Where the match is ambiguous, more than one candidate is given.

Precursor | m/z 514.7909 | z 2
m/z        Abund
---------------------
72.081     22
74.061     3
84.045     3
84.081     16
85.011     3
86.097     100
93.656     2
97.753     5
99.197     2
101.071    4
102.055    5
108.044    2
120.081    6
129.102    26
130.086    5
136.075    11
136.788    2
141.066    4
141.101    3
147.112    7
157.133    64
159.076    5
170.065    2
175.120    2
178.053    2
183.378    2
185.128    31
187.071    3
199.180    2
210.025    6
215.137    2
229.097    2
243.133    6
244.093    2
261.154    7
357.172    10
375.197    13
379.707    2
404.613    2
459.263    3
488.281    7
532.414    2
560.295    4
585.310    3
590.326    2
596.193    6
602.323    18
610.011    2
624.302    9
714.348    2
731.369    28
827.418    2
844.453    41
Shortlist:
1) AIIENINNK (confident)
PTMs: none; Calculated mass: 1027.5662 Da; Error: +1.0 ppm; Intensity explained: 73%; Cleavages seen: 7 of 8; Protein match: Beta-glucosidase (SAMN05444388_104193, A0A1M5MJ24); Protein positions: 350-358
Interpreted peaks:
imm E-18	84.045
imm K-17	84.081
imm L/I	86.097
imm E	102.055
y1-18	129.102
y1-17	130.086
y1	147.112
a2	157.133
b2	185.128
IE-28 internal	215.137
IE internal	243.133
EN internal	244.093
y2	261.154
y3	375.197
y4	488.281
y5	602.323
y6	731.369
y7-17	827.418
y7	844.453

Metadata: The sample under study is from Flavobacterium johnsoniae. Enzyme: trypsin. Instrument | Q Exactive Plus. Fragment m/z values are singly charged equivalents where a charge could be assigned, and as recorded otherwise.